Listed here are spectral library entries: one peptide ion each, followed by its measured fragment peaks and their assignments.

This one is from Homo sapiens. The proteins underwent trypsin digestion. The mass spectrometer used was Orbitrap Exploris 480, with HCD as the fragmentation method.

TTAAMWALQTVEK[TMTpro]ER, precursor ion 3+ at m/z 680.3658
110.0714 84
112.0758 11
112.0872 9 imm. R-NH3
115.0867 12
116.0708 7
120.0809 37
136.0759 23
141.0662 9
145.0975 7
152.0570 9
155.0819 9
157.0974 21
158.0923 11 y1-NH3
159.0766 16
159.0918 52 imm. W
169.0975 7
173.0923 14
175.0903 7
175.1082 41 a2
175.1191 65 y1
185.0923 100 b2-H2O
201.1235 9
203.1027 28 b2
212.1030 13
214.0533 10
230.1291 11
230.1705 45
233.1804 20
244.1294 13 TAA internal
256.1294 65 b3-H2O
258.1238 17
274.1398 23 b3
290.1326 13
305.2147 55 tag ion
318.1279 12
323.2254 12
345.1774 17 b4
388.2881 34
389.1650 13 AMW internal
390.3041 14
404.2831 8
418.2988 51
436.2560 7
451.3201 47
531.3829 9
548.3735 15
549.3400 37
550.3876 8
597.3456 9 y7^2
653.8863 15 y8^2
689.4061 12 y9^2
782.4457 17 y10^2
1065.6240 18 y6
1193.6835 16 y7
1217.6688 8
1220.6824 7
1222.6876 9
1223.6870 10
1306.7672 10 y8
1377.8027 15 y9
1403.7490 11
1406.7571 7
1407.7609 8
1409.7673 12
Reliability: 0.99

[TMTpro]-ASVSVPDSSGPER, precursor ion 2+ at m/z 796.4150
110.0714 19
112.0508 27
112.0871 18 imm. R-NH3
113.0714 6
115.0520 17
115.0867 14
116.0707 8
118.0624 7
120.0810 9
136.0620 15
136.0760 16
144.0789 13
145.0757 15
148.0859 11
148.0921 6
158.0924 9 y1-NH3
173.1496 7
175.1191 100 y1
179.1698 7
195.0768 6
213.0870 6
216.1494 9
226.6624 12
230.1703 27
232.1771 11
233.1807 15
240.0983 9
262.1515 6
269.1248 7
305.2146 51 tag ion
323.2260 15
348.2581 6 a1
357.9963 6
376.2525 10 b1
376.2880 7
379.6270 6
383.8526 6
388.2875 16
404.2832 14
441.2104 9 y4-NH3
458.2363 6 y4
461.3057 7
562.3505 12 b3
617.2827 8
632.3000 59 y6
649.3843 15 b4
748.4508 12 b5
761.2626 6
768.4250 8
821.4368 9
840.4560 6
844.3786 7 y8
943.4497 6 y9
945.4897 6
946.4043 7
963.9989 7
1030.4764 6 y10
1046.0697 6
1071.5951 7
1128.8158 6
1430.6909 8
1431.6925 26
1434.7084 18
1436.7153 23
Reliability: 0.99

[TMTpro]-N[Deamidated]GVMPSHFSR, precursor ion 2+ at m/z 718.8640
110.0714 45 imm. H
112.0870 6 imm. R-NH3
116.0707 5
136.0758 7
158.0925 9 y1-NH3
175.1190 43 y1
223.0423 5
230.1701 16
233.1806 8
262.1511 8 y2
285.1345 9 HF internal
303.1778 8
304.1407 6 PSH-H2O internal
305.2145 18 tag ion
322.1513 7 PSH internal
323.2259 8
342.0827 98
348.2568 5
357.0940 10
359.0907 5
384.0384 4
388.2873 7
400.1619 5
402.0493 22
409.2194 5 y3
420.0612 4
420.2411 28 b1
434.2175 8
441.2247 5
444.0971 6
451.3206 5
469.2196 7 PSHF internal
477.2612 7 b2
529.2524 6 y4-NH3
546.2776 10 y4
548.3359 5 a3
553.2914 7
576.3328 12 b3
629.1268 5
647.1355 14
670.3315 5
707.3725 11 b4
713.3356 11 y6-NH3
730.3625 16 y6
756.3521 5
830.5061 5
843.3867 4 y7-H2O
844.3777 7 y7-NH3
861.4052 5 y7
891.4554 4 b6
999.4829 5 y9-H2O
1000.4695 7 y9-NH3
1017.4926 100 y9
1086.5149 5
1132.5184 4
1259.5719 5
1262.5819 6
1264.5950 7
1275.5820 10
1276.5880 19
1279.5941 11
1280.6045 13
1281.6079 17
1282.6113 22
Reliability: 0.99